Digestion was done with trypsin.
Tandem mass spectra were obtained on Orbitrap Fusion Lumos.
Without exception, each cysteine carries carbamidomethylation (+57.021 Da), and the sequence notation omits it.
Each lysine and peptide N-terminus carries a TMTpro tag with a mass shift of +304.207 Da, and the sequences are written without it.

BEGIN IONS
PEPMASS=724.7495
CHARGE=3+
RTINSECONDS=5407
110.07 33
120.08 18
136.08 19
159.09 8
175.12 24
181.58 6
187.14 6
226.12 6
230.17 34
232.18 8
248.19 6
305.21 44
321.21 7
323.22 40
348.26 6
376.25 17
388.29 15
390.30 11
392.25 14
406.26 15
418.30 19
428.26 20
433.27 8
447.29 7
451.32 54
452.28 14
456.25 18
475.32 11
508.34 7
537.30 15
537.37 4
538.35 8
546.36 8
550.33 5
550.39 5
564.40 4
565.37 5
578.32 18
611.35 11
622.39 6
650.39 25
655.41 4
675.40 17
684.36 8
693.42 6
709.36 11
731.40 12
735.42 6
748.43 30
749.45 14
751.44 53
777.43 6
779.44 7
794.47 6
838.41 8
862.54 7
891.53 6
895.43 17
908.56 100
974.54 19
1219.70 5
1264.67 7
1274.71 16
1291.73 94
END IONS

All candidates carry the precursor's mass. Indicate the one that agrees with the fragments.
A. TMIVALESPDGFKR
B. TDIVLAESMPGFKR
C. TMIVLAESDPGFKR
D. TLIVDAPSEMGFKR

TMIVLAESDPGFKR, choice C.

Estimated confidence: 0.99
Explained peaks: 175.12 -> y1, 908.56 -> y5, 406.26 -> b1, 537.30 -> b2, 650.39 -> b3, 749.45 -> b4, 862.54 -> b5, 1264.67 -> b9, 891.53 -> y5-17, 622.39 -> a3, 120.08 -> F immonium, 305.21 -> intact tag